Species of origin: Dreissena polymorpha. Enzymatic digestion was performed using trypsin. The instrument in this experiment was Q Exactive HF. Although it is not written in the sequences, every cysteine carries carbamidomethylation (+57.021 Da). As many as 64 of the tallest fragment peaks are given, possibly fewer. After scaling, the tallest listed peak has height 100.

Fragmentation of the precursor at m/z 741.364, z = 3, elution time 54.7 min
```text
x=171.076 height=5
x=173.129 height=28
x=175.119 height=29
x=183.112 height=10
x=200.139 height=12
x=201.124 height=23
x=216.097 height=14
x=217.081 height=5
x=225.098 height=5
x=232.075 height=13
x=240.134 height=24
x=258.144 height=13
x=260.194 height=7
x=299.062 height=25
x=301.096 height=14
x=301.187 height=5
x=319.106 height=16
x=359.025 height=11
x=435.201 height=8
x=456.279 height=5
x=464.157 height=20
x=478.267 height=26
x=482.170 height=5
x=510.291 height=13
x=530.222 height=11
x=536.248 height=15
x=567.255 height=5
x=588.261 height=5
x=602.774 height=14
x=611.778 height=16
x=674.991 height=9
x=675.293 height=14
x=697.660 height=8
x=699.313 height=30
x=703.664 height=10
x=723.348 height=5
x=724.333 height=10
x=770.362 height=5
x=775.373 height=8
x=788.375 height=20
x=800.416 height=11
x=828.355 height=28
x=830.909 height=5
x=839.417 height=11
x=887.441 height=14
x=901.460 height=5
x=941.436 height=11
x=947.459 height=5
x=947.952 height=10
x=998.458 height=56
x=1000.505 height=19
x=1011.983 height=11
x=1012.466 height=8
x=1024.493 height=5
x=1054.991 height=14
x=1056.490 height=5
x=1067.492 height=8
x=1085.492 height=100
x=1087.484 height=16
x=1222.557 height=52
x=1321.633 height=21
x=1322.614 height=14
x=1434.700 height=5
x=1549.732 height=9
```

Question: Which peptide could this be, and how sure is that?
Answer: ISGASEKDIVHSGLEYTMER
How sure: 0.99
Lower-ranked matches: none

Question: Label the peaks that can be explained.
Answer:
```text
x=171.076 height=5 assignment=?
x=173.129 height=28 assignment=a2+
x=175.119 height=29 assignment=y1+
x=183.112 height=10 assignment=b2-H2O+
x=200.139 height=12 assignment=?
x=201.124 height=23 assignment=b2+
x=216.097 height=14 assignment=SGA internal
x=217.081 height=5 assignment=SE internal
x=225.098 height=5 assignment=HS internal
x=232.075 height=13 assignment=?
x=240.134 height=24 assignment=b3-H2O+
x=258.144 height=13 assignment=b3+
x=260.194 height=7 assignment=?
x=299.062 height=25 assignment=?
x=301.096 height=14 assignment=?
x=301.187 height=5 assignment=?
x=319.106 height=16 assignment=?
x=359.025 height=11 assignment=?
x=435.201 height=8 assignment=y3+
x=456.279 height=5 assignment=KDIV internal
x=464.157 height=20 assignment=?
x=478.267 height=26 assignment=?
x=482.170 height=5 assignment=?
x=510.291 height=13 assignment=?
x=530.222 height=11 assignment=?
x=536.248 height=15 assignment=y4+
x=567.255 height=5 assignment=?
x=588.261 height=5 assignment=?
x=602.774 height=14 assignment=y10-H2O++
x=611.778 height=16 assignment=y10++
x=674.991 height=9 assignment=?
x=675.293 height=14 assignment=?
x=697.660 height=8 assignment=?
x=699.313 height=30 assignment=y5+
x=703.664 height=10 assignment=y19+++
x=723.348 height=5 assignment=?
x=724.333 height=10 assignment=?
x=770.362 height=5 assignment=b8-H2O+
x=775.373 height=8 assignment=y13++
x=788.375 height=20 assignment=b8+
x=800.416 height=11 assignment=?
x=828.355 height=28 assignment=y6+
x=830.909 height=5 assignment=y14-NH3++
x=839.417 height=11 assignment=y14++
x=887.441 height=14 assignment=?
x=901.460 height=5 assignment=b9+
x=941.436 height=11 assignment=y7+
x=947.459 height=5 assignment=y16++
x=947.952 height=10 assignment=?
x=998.458 height=56 assignment=y8+
x=1000.505 height=19 assignment=?
x=1011.983 height=11 assignment=?
x=1012.466 height=8 assignment=?
x=1024.493 height=5 assignment=b19++
x=1054.991 height=14 assignment=y19++
x=1056.490 height=5 assignment=?
x=1067.492 height=8 assignment=y9-H2O+
x=1085.492 height=100 assignment=y9+
x=1087.484 height=16 assignment=?
x=1222.557 height=52 assignment=y10+
x=1321.633 height=21 assignment=y11+
x=1322.614 height=14 assignment=?
x=1434.700 height=5 assignment=y12+
x=1549.732 height=9 assignment=y13+
```